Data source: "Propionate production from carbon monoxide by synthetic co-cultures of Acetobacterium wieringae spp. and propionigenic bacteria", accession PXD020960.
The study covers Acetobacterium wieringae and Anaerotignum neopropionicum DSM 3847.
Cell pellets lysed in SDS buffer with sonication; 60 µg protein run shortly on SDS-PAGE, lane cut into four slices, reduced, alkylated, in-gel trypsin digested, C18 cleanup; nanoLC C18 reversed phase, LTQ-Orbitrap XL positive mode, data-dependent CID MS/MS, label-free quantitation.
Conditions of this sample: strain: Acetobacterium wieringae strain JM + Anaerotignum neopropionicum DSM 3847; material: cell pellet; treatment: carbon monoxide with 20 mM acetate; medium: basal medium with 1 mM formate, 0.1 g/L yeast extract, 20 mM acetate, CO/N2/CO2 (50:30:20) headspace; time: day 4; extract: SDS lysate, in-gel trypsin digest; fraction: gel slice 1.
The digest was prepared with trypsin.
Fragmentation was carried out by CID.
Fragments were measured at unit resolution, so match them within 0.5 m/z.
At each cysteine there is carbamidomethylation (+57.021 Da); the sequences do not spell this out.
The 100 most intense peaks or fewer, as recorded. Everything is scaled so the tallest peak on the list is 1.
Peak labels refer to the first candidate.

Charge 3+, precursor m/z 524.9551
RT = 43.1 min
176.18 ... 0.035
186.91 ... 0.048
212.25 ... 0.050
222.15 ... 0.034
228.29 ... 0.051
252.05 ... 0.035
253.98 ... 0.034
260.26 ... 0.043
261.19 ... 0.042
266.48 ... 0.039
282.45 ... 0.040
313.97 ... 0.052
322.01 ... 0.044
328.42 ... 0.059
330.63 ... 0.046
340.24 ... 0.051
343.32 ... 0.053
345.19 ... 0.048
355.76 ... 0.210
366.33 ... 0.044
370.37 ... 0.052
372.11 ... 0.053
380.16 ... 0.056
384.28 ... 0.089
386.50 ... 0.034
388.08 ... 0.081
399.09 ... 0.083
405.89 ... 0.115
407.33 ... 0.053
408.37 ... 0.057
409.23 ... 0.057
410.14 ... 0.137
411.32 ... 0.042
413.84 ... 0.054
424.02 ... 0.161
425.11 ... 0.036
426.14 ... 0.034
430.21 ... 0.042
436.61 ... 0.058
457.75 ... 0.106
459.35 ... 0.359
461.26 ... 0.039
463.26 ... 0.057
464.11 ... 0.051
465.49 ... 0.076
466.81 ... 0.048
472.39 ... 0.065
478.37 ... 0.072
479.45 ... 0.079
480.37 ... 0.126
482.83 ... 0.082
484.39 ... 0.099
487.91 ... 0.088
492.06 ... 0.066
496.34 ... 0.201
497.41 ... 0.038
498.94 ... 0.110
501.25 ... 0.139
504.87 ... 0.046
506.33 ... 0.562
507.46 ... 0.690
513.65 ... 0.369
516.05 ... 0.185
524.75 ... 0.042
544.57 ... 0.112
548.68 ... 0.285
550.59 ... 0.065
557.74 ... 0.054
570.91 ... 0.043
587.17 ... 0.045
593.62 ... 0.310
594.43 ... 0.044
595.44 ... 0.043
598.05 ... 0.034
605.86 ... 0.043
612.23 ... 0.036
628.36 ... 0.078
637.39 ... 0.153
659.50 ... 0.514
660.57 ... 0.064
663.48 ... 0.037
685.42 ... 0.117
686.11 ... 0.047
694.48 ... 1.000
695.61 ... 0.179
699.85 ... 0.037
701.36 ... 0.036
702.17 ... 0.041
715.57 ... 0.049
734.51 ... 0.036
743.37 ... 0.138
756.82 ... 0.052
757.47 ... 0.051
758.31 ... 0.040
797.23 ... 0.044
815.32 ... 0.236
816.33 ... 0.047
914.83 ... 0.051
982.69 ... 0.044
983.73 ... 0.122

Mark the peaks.
y2 = 260.26; y4 = 388.08; b8 2+ = 457.75; y5 = 459.35; b9 2+ = 501.25; b11 2+ = 593.62; y7 = 659.50; y7 M+1 = 660.57; b6-NH3 = 685.42; b7 = 815.32; b7 M+1 = 816.33

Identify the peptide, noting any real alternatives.
TQEDLDIVSLAGALK
How sure: very strong, 99%

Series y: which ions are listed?
y2, y4, y5 and y7.